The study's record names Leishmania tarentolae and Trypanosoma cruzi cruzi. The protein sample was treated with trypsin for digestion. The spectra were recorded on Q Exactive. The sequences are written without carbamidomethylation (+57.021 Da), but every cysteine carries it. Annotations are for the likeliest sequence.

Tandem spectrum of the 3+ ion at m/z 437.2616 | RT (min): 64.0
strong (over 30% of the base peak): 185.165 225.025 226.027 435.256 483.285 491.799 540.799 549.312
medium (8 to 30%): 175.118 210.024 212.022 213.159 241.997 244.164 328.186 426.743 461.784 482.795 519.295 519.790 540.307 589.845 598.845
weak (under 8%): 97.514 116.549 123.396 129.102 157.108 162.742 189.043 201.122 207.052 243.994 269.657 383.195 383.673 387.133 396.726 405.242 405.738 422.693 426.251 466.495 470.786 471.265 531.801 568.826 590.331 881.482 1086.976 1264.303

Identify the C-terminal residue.
Arginine, written R.

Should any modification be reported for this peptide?
No reportable modification.

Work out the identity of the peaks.
ion	m/z
y1-H2O	157.108
y1	175.118
a2	185.165
b2	213.159
y3++	244.164
b3	328.186
int DLPG	383.195
y7-H2O++	426.251
y7-NH3++	426.743
y7++	435.256
y8-H2O++	482.795
y8-NH3++	483.285
y8++	491.799
y9-H2O++	540.307
y9-NH3++	540.799
y9++	549.312
y10-H2O++	589.845
y10-NH3++	590.331
y10++	598.845

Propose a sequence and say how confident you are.
LVDLPGVERRR - 99%

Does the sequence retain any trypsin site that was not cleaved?
The count is 2, after R9 and R10.

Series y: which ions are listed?
y1, y3, y7, y8, y9 and y10.